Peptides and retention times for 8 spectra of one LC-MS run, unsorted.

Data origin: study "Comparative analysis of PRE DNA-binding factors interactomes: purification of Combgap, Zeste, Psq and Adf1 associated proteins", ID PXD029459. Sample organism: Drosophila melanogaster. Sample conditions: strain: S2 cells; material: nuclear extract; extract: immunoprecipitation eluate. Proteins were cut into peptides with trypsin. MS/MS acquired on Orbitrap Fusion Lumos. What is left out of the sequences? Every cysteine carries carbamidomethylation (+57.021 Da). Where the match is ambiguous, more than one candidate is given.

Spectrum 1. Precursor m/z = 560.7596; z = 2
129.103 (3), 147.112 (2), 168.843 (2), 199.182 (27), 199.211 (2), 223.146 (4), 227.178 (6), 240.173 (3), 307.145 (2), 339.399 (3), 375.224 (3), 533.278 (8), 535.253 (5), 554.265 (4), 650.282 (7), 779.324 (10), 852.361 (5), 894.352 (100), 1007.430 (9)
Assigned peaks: y5 = 535.253, y6 = 650.282, y7 = 779.324, y8 = 894.352, y9 = 1007.430, b2 = 227.178, a2 = 199.182
Possible peptides:
1. LIDEDDSSAR (prob. 99%)
RT (min): 18.4

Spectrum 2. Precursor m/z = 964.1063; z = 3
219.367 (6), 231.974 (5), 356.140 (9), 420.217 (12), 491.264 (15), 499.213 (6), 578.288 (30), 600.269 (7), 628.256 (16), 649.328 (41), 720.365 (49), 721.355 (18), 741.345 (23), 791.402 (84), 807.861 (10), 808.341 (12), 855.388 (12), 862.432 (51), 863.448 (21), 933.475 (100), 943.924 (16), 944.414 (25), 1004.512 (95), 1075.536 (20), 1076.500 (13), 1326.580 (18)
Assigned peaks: y4 = 420.217, y5 = 491.264, y6 = 578.288, y7 = 649.328, y8 = 720.365, y9 = 791.402, y10 = 862.432, y11 = 933.475, y12 = 1004.512, y13 = 1075.536, b5 = 499.213, b6 = 628.256, b7 = 741.345, b8 = 855.388, b13 = 1326.580
Possible peptides:
1. SANPEELNGGDLESSSNNAAAAAAASASASR (prob. 99%)
RT (min): 41.6

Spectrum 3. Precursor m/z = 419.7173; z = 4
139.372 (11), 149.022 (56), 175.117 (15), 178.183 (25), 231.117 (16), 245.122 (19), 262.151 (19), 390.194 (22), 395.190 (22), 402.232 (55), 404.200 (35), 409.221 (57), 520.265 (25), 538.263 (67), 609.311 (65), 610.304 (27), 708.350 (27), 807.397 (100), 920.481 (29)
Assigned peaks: y1 = 175.117, y2 = 262.151, y3 = 409.221, y4 = 538.263, y5 = 609.311, b7 = 807.397, b7++ = 404.200, b8 = 920.481, y2-NH3 = 245.122
Possible peptides:
1. KHPDETVIFAEFSR (prob. 99%)
RT (min): 47.9

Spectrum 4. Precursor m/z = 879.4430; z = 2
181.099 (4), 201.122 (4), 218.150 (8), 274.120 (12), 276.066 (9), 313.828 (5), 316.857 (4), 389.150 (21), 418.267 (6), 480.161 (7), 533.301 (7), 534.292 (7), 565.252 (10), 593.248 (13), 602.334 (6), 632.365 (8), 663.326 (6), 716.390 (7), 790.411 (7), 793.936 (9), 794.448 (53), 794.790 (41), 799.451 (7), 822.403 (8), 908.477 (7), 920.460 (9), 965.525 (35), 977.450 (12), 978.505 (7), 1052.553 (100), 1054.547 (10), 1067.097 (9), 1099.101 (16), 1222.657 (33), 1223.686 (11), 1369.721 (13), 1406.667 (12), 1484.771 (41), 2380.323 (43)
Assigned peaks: y2 = 218.150, y4 = 418.267, y5 = 533.301, y6 = 632.365, y9 = 965.525, y10 = 1052.553, y12 = 1222.657, y13 = 1369.721, y14 = 1484.771, b2 = 274.120, b3 = 389.150, b5 = 593.248, y2-NH3 = 201.122, internal-CD = 276.066
Possible peptides:
1. ICDFGISGYLVDSIAK (prob. 99%)
RT (min): 66.7

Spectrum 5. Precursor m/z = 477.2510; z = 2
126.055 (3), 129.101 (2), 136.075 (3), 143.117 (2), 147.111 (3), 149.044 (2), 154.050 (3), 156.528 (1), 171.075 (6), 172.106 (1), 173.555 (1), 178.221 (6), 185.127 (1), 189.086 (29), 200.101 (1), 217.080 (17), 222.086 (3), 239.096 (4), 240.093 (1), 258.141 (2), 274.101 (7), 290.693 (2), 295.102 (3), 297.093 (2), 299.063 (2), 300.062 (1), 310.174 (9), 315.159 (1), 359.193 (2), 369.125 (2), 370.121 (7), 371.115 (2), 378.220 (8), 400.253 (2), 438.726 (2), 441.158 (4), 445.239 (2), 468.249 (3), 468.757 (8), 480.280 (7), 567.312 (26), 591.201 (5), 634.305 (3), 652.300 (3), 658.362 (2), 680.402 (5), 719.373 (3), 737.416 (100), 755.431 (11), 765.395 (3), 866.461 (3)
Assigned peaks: y1 = 147.111, y2 = 310.174, y4 = 480.280, y5 = 567.312, y6 = 680.402, y7 = 737.416, y8 = 866.461, b2 = 217.080, b3 = 274.101, y1-H2O = 129.101, a2 = 189.086, parent-H2O++ = 468.249, internal-GIS = 258.141, immonium Y = 136.075
Possible peptides:
1. SEGISGIYK (prob. 99%)
RT (min): 28.5

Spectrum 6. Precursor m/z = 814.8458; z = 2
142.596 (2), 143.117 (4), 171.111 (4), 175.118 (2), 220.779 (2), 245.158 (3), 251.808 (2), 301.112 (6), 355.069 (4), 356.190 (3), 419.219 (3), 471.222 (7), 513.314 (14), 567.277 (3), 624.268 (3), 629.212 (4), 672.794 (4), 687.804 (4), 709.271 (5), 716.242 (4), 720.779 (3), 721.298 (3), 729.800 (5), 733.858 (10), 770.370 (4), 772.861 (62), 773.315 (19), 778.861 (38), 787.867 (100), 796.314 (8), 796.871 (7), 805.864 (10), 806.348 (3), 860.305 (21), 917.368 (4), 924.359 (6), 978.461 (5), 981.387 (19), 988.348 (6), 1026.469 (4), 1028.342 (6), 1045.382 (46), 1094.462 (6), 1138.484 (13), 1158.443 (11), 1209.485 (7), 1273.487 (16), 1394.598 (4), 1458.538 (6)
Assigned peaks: y1 = 175.118, y4 = 629.212, y5 = 716.242, y7 = 860.305, y8 = 988.348, y9 = 1045.382, y10 = 1158.443, y11 = 1273.487, y13 = 1458.538, y13++ = 729.800, b2 = 171.111, b4 = 356.190, b5 = 471.222, y6-CH4SO = 709.271, y8-CH4SO = 924.359, y9-NH3 = 1028.342, y10-CH4SO = 1094.462, y11-CH4SO = 1209.485, y13-H2O++ = 720.779, b6-NH3 = 567.277, a2 = 143.117, internal-GQD = 301.112
Possible peptides:
1. AVGQDLGQSGSCM(ox)M(ox)R (prob. 99%)
RT (min): 18.6

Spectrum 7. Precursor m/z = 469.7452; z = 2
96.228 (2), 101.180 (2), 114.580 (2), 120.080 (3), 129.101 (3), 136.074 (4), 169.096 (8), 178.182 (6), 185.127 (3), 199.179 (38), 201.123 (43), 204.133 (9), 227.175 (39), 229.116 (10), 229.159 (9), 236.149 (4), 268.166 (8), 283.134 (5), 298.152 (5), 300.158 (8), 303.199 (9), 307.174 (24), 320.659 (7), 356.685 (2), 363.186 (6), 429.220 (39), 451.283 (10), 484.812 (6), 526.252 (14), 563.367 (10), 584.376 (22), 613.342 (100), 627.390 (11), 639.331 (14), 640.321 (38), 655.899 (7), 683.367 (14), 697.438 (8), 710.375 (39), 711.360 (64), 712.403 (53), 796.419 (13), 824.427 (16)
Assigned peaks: y3 = 363.186, y4 = 526.252, y5 = 639.331, y6 = 710.375, b2 = 229.116, b3 = 300.158, y1-H2O = 129.101, a2 = 201.123, immonium Y = 136.074
Possible peptides:
1. DLALYSEK (prob. 95%)
RT (min): 32.6

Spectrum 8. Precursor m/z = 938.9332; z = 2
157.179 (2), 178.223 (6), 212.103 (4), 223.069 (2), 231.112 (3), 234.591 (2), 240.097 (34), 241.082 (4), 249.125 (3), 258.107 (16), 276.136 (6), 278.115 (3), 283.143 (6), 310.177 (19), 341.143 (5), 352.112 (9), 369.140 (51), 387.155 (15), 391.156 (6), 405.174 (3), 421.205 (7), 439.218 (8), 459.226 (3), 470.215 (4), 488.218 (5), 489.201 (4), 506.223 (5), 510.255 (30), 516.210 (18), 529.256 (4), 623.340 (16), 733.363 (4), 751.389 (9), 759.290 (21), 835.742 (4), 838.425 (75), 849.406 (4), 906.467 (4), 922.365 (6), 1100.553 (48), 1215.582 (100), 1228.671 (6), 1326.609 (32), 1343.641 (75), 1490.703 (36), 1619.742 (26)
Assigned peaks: y2 = 310.177, y3 = 439.218, y4 = 510.255, y5 = 623.340, y6 = 751.389, y7 = 838.425, y9 = 1100.553, y10 = 1215.582, y11 = 1343.641, y12 = 1490.703, y13 = 1619.742, b2 = 258.107, b3 = 387.155, y3-H2O = 421.205, y11-NH3 = 1326.609, b2-H2O = 240.097, b2-NH3 = 241.082, b3-H2O = 369.140, b4-H2O = 516.210, b6-H2O = 759.290, b7-H2O = 922.365, internal-QEF = 405.174, internal-QDYV = 506.223
Possible peptides:
1. EQEFQDYVSQIAEYK (prob. 99%)
RT (min): 59.3